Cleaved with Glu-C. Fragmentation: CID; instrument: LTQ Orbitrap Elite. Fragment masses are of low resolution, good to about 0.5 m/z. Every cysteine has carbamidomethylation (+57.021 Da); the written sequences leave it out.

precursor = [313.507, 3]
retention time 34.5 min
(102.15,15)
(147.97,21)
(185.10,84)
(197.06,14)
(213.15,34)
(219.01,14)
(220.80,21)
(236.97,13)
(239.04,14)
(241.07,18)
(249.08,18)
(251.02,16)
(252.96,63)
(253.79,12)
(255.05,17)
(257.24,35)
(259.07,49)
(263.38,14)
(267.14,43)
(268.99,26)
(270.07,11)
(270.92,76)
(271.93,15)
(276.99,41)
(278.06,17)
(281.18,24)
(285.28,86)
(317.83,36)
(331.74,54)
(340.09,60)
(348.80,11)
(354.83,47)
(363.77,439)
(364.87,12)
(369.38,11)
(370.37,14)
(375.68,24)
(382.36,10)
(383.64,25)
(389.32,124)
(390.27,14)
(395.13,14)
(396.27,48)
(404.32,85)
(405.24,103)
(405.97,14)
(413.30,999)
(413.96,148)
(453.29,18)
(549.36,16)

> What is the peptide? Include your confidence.
* LVRVGHEE (confidence 0.99)

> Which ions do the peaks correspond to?
y1 = 147.97 | a2 or b3^2+ = 185.10 | b2 = 213.15 | y2 = 276.99 | y5^2+ = 285.28 | b6^2+ = 331.74 | y6^2+ = 363.77 | y7-H2O^2+ = 404.32 | y7^2+ = 413.30 | y3 = 413.96

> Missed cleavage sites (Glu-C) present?
1, after E7.

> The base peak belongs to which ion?
It is y7^2+ at m/z 413.30: the last 7 residues (VRVGHEE), charge 2+.

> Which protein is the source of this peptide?
V-type proton ATPase catalytic subunit A (vma1, P31406), residues 49 to 56.